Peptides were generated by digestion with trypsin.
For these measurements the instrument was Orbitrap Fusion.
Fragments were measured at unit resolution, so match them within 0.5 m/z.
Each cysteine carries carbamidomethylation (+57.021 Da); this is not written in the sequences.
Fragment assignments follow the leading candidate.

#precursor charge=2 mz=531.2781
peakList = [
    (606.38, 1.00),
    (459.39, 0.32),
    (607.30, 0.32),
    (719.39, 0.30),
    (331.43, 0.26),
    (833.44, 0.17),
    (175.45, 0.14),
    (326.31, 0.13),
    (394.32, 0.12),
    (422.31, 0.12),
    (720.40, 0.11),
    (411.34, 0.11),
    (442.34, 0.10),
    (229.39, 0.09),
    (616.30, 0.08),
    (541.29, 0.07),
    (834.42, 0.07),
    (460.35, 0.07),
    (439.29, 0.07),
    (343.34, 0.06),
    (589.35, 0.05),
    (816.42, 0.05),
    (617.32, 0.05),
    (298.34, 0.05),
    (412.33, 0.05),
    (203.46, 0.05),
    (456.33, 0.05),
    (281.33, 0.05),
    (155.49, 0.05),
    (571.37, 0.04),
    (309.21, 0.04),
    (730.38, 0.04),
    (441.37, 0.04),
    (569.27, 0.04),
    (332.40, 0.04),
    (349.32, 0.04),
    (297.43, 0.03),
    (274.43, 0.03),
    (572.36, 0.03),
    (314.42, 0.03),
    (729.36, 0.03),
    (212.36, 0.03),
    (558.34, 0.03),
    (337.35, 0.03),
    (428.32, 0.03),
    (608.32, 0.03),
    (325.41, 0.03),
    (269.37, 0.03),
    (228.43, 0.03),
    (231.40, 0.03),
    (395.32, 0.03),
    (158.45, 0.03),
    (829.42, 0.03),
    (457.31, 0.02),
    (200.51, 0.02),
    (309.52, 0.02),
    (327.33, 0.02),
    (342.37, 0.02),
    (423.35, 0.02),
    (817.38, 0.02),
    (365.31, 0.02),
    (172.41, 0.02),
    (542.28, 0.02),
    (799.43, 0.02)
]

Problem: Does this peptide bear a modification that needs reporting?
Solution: The answer is no.

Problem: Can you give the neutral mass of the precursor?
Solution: Subtract 1.00728 from the m/z and multiply the result by 2: 1060.542 Da.

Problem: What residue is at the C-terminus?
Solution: It is arginine (R).

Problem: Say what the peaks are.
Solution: y1 (175.45), y2 (274.43), y3 (331.43), y4 (459.39), y5 (606.38), y6 (719.39), y7 (833.44), b3 (229.39), b4 (343.34), b5 (456.33), y3-NH3 (314.42), y4-H2O (441.37), y4-NH3 (442.34), b3-NH3 (212.36), b4-H2O (325.41), b4-NH3 (326.31), b5-NH3 (439.29), y4 iso1 (460.35), y5 iso1 (607.30), y6 iso1 (720.40), y7 iso1 (834.42)

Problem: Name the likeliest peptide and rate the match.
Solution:
1. GGNNLFQGVR: 99%

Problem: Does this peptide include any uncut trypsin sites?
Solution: No site was missed.

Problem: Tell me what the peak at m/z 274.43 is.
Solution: The ion y2 accounts for m/z 274.43: the last 2 residues (VR), charge 1+.

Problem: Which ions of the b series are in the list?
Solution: b3, b4 and b5.